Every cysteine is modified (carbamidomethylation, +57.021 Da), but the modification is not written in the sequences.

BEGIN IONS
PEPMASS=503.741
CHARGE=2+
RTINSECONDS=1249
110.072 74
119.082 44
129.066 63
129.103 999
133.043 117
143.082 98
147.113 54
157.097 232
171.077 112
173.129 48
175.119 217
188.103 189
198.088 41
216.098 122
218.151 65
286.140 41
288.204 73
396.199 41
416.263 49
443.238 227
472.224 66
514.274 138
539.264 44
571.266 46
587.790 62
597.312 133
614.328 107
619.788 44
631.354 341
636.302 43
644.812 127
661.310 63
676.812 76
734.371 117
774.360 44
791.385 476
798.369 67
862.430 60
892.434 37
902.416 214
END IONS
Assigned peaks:
175.119	y1+
288.204	y2+
416.263	y3+
631.354	y5+
791.385	y6+
396.199	y6++
892.434	y7+
216.098	b2+
614.328	y5-NH3+
774.360	y6-NH3+
198.088	b2-H2O+
188.103	a2+
133.043	immonium C(cam)
Hits:
1. NTCQSQLR - firm, 99%
PTMs: only the fixed ones
Elemental formula: C38H67N15O15S
Monoisotopic mass: 1005.4662 Da
Share of listed intensity explained: 36%
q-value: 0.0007
From protein: Phenoloxidase-activating factor 2 (SPH1, Q8I9N4)
Position in protein: 321-328
Taxon: Bombyx mori
Neutral mass: 1005.467 Da
Probable co-eluting peptide: GVGGPSQQHM(ox)APGNR, charge 3, m/z 503.57; its peaks: b2+ 157.097, y4+ 443.238, y5+ 514.274, y6+ 661.310, y7+ 798.369

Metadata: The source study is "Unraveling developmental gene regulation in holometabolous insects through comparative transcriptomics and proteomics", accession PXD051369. Organism(s): Bombyx mori. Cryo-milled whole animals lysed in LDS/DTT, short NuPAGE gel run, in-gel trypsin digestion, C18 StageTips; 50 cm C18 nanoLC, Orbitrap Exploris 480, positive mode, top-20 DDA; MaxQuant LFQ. Experimental condition: material: whole animal; time: pupa, day 3 post-pupation; stage: pupa. The proteins had been digested by trypsin. Precursors were fragmented using HCD; instrument: Orbitrap Exploris 480.